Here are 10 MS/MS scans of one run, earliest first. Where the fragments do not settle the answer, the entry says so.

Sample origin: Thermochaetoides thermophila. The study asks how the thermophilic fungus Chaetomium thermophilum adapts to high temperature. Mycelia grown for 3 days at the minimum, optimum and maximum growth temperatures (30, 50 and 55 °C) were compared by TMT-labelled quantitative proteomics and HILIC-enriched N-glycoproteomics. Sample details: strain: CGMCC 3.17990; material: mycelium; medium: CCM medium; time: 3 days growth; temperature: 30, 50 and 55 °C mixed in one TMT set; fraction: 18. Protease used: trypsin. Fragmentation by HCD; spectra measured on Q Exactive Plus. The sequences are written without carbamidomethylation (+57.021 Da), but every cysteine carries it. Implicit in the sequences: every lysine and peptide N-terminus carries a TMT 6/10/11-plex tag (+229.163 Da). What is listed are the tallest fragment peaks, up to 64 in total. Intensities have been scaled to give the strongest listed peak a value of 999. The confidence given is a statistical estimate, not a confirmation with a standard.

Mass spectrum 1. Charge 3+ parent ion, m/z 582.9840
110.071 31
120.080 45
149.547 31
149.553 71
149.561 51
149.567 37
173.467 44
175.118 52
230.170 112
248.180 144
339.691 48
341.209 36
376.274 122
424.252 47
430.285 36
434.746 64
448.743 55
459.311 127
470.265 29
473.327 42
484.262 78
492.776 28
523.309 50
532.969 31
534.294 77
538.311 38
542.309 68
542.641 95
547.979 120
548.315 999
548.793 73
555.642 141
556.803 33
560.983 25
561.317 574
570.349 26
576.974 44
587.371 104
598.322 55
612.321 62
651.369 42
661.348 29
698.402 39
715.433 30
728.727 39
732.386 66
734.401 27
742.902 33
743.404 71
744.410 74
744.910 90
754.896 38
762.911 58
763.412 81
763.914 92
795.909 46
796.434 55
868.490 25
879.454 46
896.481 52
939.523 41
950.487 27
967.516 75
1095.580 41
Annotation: y1 +K at 376.274, y2 +M[Oxidation] at 523.309, y3 +Q at 651.369, b3++ +RYE at 339.691, b5 +AF at 896.481, b5++ at 448.743, b6 +A at 967.516, b6++ at 484.262, b7 +Q at 1095.580, b8++ +Q at 612.321, y2-CH4SO at 459.311, y3-CH4SO at 587.371, y4-CH4SO at 715.433, b3-NH3 at 661.348, b4-NH3 at 732.386, b5-NH3 at 879.454, b6-NH3 at 950.487, a5 at 868.490, a6 at 939.523, parent-CH4SO+++ at 561.317, parent-NH3+++ at 576.974, immonium F at 120.080, intact tag at 230.170
Best candidate: RYEAFAQQM[Oxidation]K isolated at M+1
Probability: 0.99
Elemental formula: C72[13C]8H126N18[15N]2O21S
Theoretical neutral mass: 1744.9336 Da
Intensity explained: 37%
Bond coverage: 6 of 9

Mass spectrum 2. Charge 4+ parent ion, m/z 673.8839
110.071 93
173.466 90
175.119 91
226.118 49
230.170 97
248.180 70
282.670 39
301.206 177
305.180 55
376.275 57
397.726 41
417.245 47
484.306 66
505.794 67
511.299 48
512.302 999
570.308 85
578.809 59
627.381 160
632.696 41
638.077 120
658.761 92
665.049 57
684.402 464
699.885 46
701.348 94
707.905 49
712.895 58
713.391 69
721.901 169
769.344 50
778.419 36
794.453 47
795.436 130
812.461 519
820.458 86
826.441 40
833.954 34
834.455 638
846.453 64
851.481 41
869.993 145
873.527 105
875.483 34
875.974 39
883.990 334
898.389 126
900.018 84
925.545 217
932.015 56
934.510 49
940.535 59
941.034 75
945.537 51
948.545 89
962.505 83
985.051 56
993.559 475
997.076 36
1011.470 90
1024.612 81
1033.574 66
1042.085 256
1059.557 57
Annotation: y1 +R at 175.119, y3 +IE at 417.245, y5 +PI at 627.381, y6 +G at 684.402, y7 +Q at 812.461, y8 +I at 925.545, y9 +V at 1024.612, y18++ at 993.559, y19++ +P at 1042.085, b1 +A at 301.206, b3 +PN at 512.302, b12++ at 721.901, b14++ +PQ at 834.455, b15++ +V at 883.990, b16++ +I at 940.535, y7-H2O at 794.453, y7-NH3 at 795.436, y7-H2O++ at 397.726, y18-NH3++ at 985.051, y19-NH3++ at 1033.574, b12-H2O++ at 712.895, b12-NH3++ at 713.391, b15-NH3++ at 875.483, b16-NH3++ at 932.015, a3 at 484.306, int(PQ) at 226.118, intact tag at 230.170, b16++ isotope at 941.034
Best candidate: APNPPPSPRPTTPQVIQGPIIER isolated at M+1
Probability: 0.99
Elemental formula: C118[13C]4H200N33[15N]O34
Theoretical neutral mass: 2690.5071 Da
Intensity explained: 69%
Bond coverage: 12 of 22

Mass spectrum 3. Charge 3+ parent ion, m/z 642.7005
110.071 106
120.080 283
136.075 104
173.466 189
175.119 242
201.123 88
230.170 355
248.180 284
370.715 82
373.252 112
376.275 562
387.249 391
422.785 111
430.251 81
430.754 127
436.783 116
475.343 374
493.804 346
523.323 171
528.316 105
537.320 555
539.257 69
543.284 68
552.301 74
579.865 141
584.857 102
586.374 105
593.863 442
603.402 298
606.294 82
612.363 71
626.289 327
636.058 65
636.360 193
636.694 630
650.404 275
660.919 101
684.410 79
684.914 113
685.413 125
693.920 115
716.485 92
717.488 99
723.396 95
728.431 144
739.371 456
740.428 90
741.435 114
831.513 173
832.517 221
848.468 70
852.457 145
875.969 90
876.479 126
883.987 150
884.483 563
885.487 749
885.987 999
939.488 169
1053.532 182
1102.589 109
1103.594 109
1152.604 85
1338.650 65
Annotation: y1 +R at 175.119, y4 +SYN at 539.257, y5 +S at 626.289, y6 +I at 739.371, y7 +I at 852.457, y8 +S at 939.488, y9 +N at 1053.532, y10 +V at 1152.604, b3++ +KGE at 387.249, b4++ +V at 436.783, b5++ +N at 493.804, b6++ +S at 537.320, b7++ +I at 593.863, b8++ +I at 650.404, b9++ +S at 693.920, b6-H2O++ at 528.316, b7-H2O++ at 584.857, b9-H2O++ at 684.914, b9-NH3++ at 685.413, b10-H2O++ at 728.431, parent-H2O+++ at 636.360, parent-NH3+++ at 636.694, int(SI) at 201.123, immonium Y at 136.075, intact tag at 230.170
Best candidate: KGEVNSIISSYNR isolated at M+1
Probability: 0.99
Elemental formula: C78[13C]8H143N21[15N]2O26
Theoretical neutral mass: 1924.0784 Da
Intensity explained: 44%
Bond coverage: 8 of 12

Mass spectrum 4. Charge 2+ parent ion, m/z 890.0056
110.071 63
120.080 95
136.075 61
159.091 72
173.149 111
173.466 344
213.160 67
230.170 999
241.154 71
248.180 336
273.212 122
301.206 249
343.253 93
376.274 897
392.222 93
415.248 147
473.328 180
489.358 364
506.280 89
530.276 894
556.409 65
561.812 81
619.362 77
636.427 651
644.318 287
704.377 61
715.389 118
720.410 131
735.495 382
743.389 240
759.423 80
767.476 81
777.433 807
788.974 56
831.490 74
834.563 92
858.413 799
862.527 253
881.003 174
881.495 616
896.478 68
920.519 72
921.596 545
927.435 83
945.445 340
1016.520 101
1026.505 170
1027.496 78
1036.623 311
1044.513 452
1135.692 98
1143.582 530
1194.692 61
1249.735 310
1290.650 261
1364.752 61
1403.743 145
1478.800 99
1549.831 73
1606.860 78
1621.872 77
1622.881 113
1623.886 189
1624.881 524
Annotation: y1 +K at 376.274, y2 +L at 489.358, y3 +F at 636.427, y4 +V at 735.495, y5 +V at 834.563, y6 +S at 921.596, y7 +N[Deamidated] at 1036.623, y8 +V at 1135.692, y9 +N at 1249.735, y10 +D at 1364.752, y11 +N at 1478.800, b1 +A at 301.206, b2 +N at 415.248, b3 +D at 530.276, b4 +N at 644.318, b5 +V at 743.389, b6 +N[Deamidated] at 858.413, b7 +S at 945.445, b8 +V at 1044.513, b9 +V at 1143.582, b10 +F at 1290.650, b11 +L at 1403.743, b7-H2O at 927.435, b8-H2O at 1026.505, b8-NH3 at 1027.496, a1 at 273.212, a5 at 715.389, a8 at 1016.520, parent-H2O++ at 881.003, parent-NH3++ at 881.495, immonium F at 120.080, intact tag at 230.170
Best candidate: ANDNVN[Deamidated]SVVFLK
Probability: 0.99
Elemental formula: C74[13C]8H133N17[15N]2O24
Theoretical neutral mass: 1777.9980 Da
Intensity explained: 70%
Bond coverage: 11 of 11

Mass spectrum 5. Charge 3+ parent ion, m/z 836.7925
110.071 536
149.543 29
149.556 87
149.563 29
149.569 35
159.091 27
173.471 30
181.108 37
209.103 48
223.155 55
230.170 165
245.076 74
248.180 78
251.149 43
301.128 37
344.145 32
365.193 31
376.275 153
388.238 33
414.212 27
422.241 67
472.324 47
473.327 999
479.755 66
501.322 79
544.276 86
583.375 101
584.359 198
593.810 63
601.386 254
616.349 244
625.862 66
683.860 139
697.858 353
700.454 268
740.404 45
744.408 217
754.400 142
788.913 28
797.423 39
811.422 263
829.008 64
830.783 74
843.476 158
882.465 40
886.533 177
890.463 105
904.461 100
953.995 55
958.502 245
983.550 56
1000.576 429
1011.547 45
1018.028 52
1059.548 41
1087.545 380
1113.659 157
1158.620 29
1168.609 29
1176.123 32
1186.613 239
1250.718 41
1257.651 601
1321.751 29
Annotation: y1 +K at 376.275, y2 +P at 473.327, y3 +Q at 601.386, y4 +V at 700.454, y5 +W at 886.533, y6 +N at 1000.576, y7 +I at 1113.659, y8 +H at 1250.718, y8++ at 625.862, y9 +A at 1321.751, b2 +GT at 388.238, b3 +I at 501.322, b4 +D at 616.349, b5 +Q at 744.408, b6 +V at 843.476, b7 +D at 958.502, b8 +E at 1087.545, b9 +V at 1186.613, b10 +A at 1257.651, b11++ +H at 697.858, b12++ +I at 754.400, b13++ +N at 811.422, b14++ +W at 904.461, b15++ +V at 953.995, b16++ +Q at 1018.028, y3-H2O at 583.375, y3-NH3 at 584.359, y6-NH3 at 983.550, b9-H2O at 1168.609, a8 at 1059.548, a9 at 1158.620, parent-NH3+++ at 830.783, int(AH-CO) at 181.108, int(AH) at 209.103, int(HI-CO) at 223.155, int(DE) at 245.076, int(HI) at 251.149, int(NW) at 301.128, int(VDE) at 344.145, int(HIN) at 365.193, int(INW) at 414.212, immonium H at 110.071, immonium W at 159.091, intact tag at 230.170
Best candidate: GTIDQVDEVAHINWVQPK isolated at M+1
Probability: 0.99
Elemental formula: C107[13C]8H181N27[15N]2O33
Theoretical neutral mass: 2506.3586 Da
Intensity explained: 86%
Bond coverage: 16 of 17

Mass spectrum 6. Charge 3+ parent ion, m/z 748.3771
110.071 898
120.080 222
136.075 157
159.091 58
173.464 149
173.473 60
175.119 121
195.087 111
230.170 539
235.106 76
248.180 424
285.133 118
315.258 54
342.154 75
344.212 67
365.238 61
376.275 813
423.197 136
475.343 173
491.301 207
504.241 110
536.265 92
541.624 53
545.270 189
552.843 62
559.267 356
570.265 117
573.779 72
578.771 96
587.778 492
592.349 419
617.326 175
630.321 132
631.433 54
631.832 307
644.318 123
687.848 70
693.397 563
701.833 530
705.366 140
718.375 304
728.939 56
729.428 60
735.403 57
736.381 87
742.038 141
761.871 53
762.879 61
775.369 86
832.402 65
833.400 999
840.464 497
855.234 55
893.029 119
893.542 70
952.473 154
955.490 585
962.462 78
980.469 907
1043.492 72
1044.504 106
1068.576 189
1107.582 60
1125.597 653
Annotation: y1 +K at 376.275, y2 +D at 491.301, y3 +T at 592.349, y4 +T at 693.397, y5 +F at 840.464, y6 +D at 955.490, y7 +L at 1068.576, y8 +G at 1125.597, y9++ +H at 631.832, y10++ +F at 705.366, y11++ +N[Deamidated] at 762.879, b1 +N at 344.212, b2 +C at 504.241, b3 +L at 617.326, b4 +T at 718.375, b5 +N[Deamidated] at 833.400, b6 +F at 980.469, b7++ +H at 559.267, b8++ +G at 587.778, b9++ +L at 644.318, b10++ +D at 701.833, b11++ +F at 775.369, y8-H2O at 1107.582, b6-H2O at 962.462, b8-H2O++ at 578.771, a6 at 952.473, parent-H2O+++ at 742.038, int(HG) at 195.087, int(FH) at 285.133, int(FHG) at 342.154, int(HGLD) at 423.197, immonium H at 110.071, immonium F at 120.080, intact tag at 230.170
Best candidate: NCLTN[Deamidated]FHGLDFTTDK isolated at M+1
Probability: 0.90
Elemental formula: C93[13C]8H154N22[15N]2O31S
Theoretical neutral mass: 2241.1142 Da
Intensity explained: 79%
Bond coverage: 14 of 14

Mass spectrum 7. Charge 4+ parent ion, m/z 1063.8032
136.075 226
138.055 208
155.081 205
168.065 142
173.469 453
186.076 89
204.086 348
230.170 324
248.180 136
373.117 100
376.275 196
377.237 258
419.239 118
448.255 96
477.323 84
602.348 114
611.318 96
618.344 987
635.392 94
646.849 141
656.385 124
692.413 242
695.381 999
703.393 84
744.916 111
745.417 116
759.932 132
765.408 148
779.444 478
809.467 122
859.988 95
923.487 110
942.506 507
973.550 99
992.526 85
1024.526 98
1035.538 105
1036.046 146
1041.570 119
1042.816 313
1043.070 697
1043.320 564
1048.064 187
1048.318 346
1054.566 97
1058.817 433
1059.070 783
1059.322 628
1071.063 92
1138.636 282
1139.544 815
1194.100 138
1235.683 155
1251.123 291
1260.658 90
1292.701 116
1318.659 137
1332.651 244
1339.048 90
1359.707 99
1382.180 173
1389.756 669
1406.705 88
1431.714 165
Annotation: y1 +K at 376.275, y2 +T at 477.323, y4 +GT at 635.392, y5 +G at 692.413, y6 +S at 779.444, y7 +Y at 942.506, y8 +V at 1041.570, y9 +P at 1138.636, y10 +P at 1235.683, y10++ at 618.344, y11 +G at 1292.701, y11++ at 646.849, y12 +P at 1389.756, y12++ at 695.381, y13++ +V at 744.916, b1 +F at 377.237, b4 +PGA at 602.348, b5 +Y at 765.408, b7 +SA at 923.487, b8 +T at 1024.526, b9 +D at 1139.544, b12 +PGI at 1406.705, b18++ at 1035.538, b19++ +A at 1071.063, b21++ +MN[Deamidated] at 1194.100, b22++ +N at 1251.123, b23++ +Y at 1332.651, b24++ +V at 1382.180, b25++ +V at 1431.714, int(PG) at 155.081, int(PGPPV) at 448.255, int(PGPPVY) at 611.318, immonium Y at 136.075, intact tag at 230.170, y13++ isotope at 745.417, b18++ isotope at 1036.046
Best candidate: FPGAYSATDPGILVNIHSAMN[Deamidated]NYVVPGPPVYSGGTTK isolated at M+1
Probability: 0.50
Also possible: FPGAYSATDPGILVN[Deamidated]IHSAMNNYVVPGPPVYSGGTTK isolated at M+1 0.25; FPGAYSATDPGILVNIHSAMNN[Deamidated]YVVPGPPVYSGGTTK isolated at M+1 0.10

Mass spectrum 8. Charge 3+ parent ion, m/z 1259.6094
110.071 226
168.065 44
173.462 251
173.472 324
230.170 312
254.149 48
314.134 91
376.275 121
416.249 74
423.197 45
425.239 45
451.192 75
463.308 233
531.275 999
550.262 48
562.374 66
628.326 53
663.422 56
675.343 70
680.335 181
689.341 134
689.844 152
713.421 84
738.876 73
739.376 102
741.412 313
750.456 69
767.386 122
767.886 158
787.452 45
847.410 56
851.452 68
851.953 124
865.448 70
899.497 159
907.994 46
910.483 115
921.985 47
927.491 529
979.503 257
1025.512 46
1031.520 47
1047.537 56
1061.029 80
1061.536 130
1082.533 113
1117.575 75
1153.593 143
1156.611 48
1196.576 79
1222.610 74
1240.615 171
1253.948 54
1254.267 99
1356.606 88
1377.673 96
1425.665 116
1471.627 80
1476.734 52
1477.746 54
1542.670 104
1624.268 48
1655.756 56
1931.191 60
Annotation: y1 +K at 376.275, y2 +S at 463.308, y3 +V at 562.374, y4 +T at 663.422, y5 +S at 750.456, y6 +C at 910.483, y7 +D at 1025.512, y8 +G at 1082.533, y9 +N at 1196.576, y10 +C at 1356.606, y11 +D at 1471.627, y12 +A at 1542.670, y13 +L at 1655.756, b1 +W at 416.249, b2 +D at 531.275, b3 +P at 628.326, b4 +I at 741.412, b5 +W at 927.491, b7 +PE at 1153.593, b8 +S at 1240.615, b9 +H at 1377.673, b9++ at 689.341, b10 +V at 1476.734, b10++ at 738.876, b11++ +G at 767.386, b13++ +PV at 865.448, b14++ +I at 921.985, b15++ +D at 979.503, b16++ +Y at 1061.029, b17++ +L at 1117.575, b8-H2O at 1222.610, b9-H2O++ at 680.335, a4 at 713.421, a5 at 899.497, int(VGP) at 254.149, int(PES) at 314.134, int(PVID) at 425.239, int(PESH) at 451.192, int(PESHV) at 550.262, immonium H at 110.071, intact tag at 230.170, b9++ isotope at 689.844, b10++ isotope at 739.376, b11++ isotope at 767.886, b16++ isotope at 1061.536, b10 isotope at 1477.746
Best candidate: WDPIWPESHVGPVIDYLADCNGDCSTVSK isolated at M+1
Probability: 0.99
Elemental formula: C162[13C]8H253N39[15N]2O52S2
Theoretical neutral mass: 3774.8064 Da
Intensity explained: 80%
Bond coverage: 26 of 28

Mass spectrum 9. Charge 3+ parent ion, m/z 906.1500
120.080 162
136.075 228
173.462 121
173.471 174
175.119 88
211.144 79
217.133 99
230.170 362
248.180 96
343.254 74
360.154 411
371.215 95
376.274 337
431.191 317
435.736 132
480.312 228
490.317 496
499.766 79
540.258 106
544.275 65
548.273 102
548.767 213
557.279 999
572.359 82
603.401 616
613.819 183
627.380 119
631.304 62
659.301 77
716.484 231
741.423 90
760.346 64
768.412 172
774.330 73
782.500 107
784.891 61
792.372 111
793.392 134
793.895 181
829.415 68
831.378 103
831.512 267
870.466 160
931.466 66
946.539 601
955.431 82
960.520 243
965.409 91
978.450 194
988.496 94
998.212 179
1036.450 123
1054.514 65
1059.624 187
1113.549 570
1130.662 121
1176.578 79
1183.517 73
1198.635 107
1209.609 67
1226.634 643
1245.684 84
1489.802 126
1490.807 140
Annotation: y1 +K at 376.274, y2 +N at 490.317, y3 +L at 603.401, y4 +I at 716.484, y5 +D at 831.512, y6 +D at 946.539, y7 +I at 1059.624, y8 +A at 1130.662, y9 +D at 1245.684, y11 +PF at 1489.802, b1 +L at 343.254, b2 +H at 480.312, b3 +F at 627.380, b4 +N at 741.423, b4++ at 371.215, b5 +E at 870.466, b5++ at 435.736, b6++ +Q at 499.766, b7 +D at 1113.549, b7++ at 557.279, b8 +L at 1226.634, b8++ at 613.819, b11++ +PFD at 793.392, b7-H2O++ at 548.273, b7-NH3++ at 548.767, b8-NH3 at 1209.609, a8 at 1198.635, int(LP) at 211.144, int(PFD) at 360.154, int(PFDA) at 431.191, int(PFDAI) at 544.275, int(PFDAID) at 659.301, immonium F at 120.080, intact tag at 230.170, b11++ isotope at 793.895, y11 isotope at 1490.807
Best candidate: LHFNEQDLPFDAIDDILNK isolated at M+1
Probability: 0.99
Elemental formula: C118[13C]8H193N27[15N]2O37
Theoretical neutral mass: 2714.4321 Da
Intensity explained: 74%
Bond coverage: 17 of 18

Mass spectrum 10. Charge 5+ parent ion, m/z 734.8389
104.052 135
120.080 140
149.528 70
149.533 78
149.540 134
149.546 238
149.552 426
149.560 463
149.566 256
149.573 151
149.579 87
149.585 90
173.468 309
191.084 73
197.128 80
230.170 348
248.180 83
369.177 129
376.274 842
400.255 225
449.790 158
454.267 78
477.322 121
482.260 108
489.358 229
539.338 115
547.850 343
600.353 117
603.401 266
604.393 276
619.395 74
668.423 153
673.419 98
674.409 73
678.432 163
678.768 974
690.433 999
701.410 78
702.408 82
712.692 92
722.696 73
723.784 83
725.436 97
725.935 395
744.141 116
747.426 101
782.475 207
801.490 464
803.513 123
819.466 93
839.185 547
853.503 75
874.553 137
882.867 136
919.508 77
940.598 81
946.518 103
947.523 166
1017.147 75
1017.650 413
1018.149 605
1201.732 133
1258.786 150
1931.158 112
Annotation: y1 +K at 376.274, y2 +I at 489.358, y3 +N at 603.401, y4 +S at 690.433, y5 +I at 803.513, y6 +A at 874.553, b3++ +KPD at 400.255, b4++ +V at 449.790, b6++ +PV at 547.850, b7++ +L at 604.393, b8++ +Q at 668.423, b9++ +D at 725.935, b10++ +L at 782.475, b12++ +LK at 1017.650, b12+++ at 678.768, b14+++ +PV at 744.141, b16++ +GD at 1201.732, b16+++ at 801.490, b17+++ +L at 839.185, b18+++ +M at 882.867, b6-NH3++ at 539.338, int(VP) at 197.128, int(PVGD) at 369.177, int(PVGDL) at 482.260, immonium M at 104.052, intact tag at 230.170, b12++ isotope at 1018.149
Best candidate: KPDVPVLQDLLKPVGDLMM[Oxidation]AISNIK isolated at M+3
Probability: 0.55
Also possible: KPDVPVLQDLLKPVGDLM[Oxidation]MAISNIK isolated at M+3 0.45
These differ only in where the modification sits.